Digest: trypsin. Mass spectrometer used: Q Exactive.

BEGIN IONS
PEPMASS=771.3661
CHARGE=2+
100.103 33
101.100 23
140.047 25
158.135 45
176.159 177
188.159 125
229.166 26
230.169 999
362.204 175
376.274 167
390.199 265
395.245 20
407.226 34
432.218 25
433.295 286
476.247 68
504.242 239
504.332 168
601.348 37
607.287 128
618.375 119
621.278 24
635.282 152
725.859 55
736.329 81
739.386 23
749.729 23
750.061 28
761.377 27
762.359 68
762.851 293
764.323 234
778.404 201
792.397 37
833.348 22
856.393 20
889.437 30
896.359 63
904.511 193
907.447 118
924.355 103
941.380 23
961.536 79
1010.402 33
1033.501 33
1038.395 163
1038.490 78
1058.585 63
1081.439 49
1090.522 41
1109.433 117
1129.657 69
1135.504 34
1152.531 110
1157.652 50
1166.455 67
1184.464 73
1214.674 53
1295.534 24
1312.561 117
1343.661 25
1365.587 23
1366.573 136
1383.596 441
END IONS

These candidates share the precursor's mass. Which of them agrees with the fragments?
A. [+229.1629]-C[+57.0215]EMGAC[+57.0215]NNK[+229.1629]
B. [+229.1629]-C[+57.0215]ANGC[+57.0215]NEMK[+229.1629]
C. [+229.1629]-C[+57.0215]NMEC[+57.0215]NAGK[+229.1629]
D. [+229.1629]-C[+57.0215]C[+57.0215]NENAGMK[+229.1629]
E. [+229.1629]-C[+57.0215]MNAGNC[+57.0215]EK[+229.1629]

[+229.1629]-C[+57.0215]NMEC[+57.0215]NAGK[+229.1629], candidate C. b and y ions matched in the spectrum: 4 for A, 4 for B, 16 for C, 4 for D and 6 for E.

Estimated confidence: 99%
Assignments: cleaved tag at 230.169, a1 at 362.204, y1 at 376.274, b1 at 390.199, y2 at 433.295, a2 at 476.247, b2 at 504.242, y3 at 504.332, y4-NH3 at 601.348, a3 at 607.287, y4 at 618.375, b3 at 635.282, a4 at 736.329, y5-NH3 at 761.377, precursor-H2O^2+ at 762.359, precursor-NH3^2+ at 762.851, b4 at 764.323, y5 at 778.404, y6-H2O at 889.437, a5 at 896.359, y6 at 907.447, b5 at 924.355, a6 at 1010.402, b6 at 1038.395, y7 at 1038.490, a7 at 1081.439, b7 at 1109.433, y8-NH3 at 1135.504, y8 at 1152.531, b8 at 1166.455